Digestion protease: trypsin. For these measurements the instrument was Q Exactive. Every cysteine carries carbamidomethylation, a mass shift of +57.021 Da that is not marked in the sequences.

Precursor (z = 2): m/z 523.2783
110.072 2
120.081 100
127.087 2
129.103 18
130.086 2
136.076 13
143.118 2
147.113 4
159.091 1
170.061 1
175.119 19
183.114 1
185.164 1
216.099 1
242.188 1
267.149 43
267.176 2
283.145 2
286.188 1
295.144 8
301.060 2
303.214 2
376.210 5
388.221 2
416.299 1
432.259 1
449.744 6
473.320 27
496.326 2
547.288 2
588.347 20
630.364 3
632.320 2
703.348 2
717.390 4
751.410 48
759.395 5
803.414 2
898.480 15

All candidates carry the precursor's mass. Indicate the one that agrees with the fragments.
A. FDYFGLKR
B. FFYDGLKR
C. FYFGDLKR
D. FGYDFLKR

B

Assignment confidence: near certain, 99%
Peak labels:
imm. F	120.081
imm. Y	136.076
y1	175.119
internal-LK	242.188
a2	267.149
y2-NH3	286.188
b2	295.144
y2	303.214
y6 2+	376.210
y3	416.299
y7 2+	449.744
y4	473.320
y5	588.347
y6	751.410
y7	898.480